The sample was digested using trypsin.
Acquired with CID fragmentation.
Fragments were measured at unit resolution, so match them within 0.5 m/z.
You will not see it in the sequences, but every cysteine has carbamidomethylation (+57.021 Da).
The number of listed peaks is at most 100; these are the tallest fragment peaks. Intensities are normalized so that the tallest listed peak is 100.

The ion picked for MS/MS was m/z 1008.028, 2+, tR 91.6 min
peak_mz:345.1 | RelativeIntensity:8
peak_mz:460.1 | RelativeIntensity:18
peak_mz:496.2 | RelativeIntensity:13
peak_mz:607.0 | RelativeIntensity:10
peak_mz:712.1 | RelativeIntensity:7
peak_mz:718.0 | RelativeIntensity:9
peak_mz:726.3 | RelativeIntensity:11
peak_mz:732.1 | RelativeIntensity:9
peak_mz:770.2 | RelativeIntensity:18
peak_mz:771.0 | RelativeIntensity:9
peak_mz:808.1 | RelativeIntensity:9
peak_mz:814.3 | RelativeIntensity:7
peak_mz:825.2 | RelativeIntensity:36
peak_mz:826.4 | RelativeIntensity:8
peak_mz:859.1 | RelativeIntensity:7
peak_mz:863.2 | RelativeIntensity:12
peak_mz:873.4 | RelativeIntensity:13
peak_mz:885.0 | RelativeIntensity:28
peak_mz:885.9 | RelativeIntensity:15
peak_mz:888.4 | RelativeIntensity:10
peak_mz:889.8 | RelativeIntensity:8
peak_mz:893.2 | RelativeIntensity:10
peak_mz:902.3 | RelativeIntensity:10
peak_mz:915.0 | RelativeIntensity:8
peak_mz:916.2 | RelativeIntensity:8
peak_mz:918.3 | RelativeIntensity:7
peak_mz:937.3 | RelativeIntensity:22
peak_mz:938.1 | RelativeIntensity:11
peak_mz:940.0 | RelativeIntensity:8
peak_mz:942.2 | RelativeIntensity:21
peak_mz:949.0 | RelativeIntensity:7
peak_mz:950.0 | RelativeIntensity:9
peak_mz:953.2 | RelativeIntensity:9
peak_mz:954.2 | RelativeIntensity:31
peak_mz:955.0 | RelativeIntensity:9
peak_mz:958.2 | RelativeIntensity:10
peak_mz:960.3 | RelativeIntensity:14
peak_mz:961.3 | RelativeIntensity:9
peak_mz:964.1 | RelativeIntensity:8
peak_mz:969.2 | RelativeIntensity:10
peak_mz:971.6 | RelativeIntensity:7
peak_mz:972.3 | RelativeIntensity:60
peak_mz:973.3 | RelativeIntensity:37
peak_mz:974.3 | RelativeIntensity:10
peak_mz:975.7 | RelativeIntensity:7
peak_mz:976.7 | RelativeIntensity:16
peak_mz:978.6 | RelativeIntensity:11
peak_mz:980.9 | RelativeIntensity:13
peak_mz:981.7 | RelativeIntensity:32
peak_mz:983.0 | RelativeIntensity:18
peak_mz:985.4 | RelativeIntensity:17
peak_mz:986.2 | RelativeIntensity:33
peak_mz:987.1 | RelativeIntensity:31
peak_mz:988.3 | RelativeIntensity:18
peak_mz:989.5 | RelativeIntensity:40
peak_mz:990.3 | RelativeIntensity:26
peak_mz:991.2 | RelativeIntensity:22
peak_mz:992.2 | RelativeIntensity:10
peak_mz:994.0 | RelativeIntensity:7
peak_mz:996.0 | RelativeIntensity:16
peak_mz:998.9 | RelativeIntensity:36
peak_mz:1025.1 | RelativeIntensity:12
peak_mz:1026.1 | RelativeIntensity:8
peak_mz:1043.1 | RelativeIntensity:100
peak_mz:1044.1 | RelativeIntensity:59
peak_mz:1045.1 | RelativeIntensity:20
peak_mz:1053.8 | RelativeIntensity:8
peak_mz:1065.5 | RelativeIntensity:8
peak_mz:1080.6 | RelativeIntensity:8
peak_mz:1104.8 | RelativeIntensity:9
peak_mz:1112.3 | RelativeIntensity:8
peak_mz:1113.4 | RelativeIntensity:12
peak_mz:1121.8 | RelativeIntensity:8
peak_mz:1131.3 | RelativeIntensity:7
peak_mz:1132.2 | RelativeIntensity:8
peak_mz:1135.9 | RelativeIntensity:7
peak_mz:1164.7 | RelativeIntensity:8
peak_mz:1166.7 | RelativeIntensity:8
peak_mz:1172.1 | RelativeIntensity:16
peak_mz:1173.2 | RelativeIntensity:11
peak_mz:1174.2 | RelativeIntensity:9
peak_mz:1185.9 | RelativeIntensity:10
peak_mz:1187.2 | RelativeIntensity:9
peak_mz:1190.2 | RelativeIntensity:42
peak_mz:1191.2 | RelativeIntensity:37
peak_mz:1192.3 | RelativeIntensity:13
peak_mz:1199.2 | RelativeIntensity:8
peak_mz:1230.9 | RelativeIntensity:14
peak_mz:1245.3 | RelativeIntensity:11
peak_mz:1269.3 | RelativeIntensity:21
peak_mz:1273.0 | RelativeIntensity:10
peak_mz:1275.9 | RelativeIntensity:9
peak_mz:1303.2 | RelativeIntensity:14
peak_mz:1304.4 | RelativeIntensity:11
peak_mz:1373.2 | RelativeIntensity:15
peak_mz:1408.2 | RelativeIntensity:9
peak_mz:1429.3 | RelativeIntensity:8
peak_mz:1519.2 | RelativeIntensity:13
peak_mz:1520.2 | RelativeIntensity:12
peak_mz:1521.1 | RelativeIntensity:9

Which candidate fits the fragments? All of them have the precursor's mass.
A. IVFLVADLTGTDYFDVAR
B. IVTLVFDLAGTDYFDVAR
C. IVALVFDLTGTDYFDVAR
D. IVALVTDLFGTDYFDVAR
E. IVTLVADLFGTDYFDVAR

Answer: D
Counting the matched b and y ions gives 10 for A, 10 for B, 12 for C, 16 for D and 14 for E.

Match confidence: 99%
Peak identities:
y9 1043.1
b9 972.3
y9 M+1 1044.1
y10 1190.2
b9 M+1 973.3
y10 M+1 1191.2
b8 825.2
p-H2O 2+ 998.9
y8 986.2
b9-H2O 954.2
y7 885.0
y6 770.2
y4 460.1
y7 M+1 885.9
y11 1303.2
b5 496.2
b12 1245.3
y11 M+1 1304.4
y5 607.0
y8-NH3 969.2
b9-H2O M+1 955.0
y6 M+1 771.0
b11-H2O 1112.3
b8 M+1 826.4
y3 345.1
b7 712.1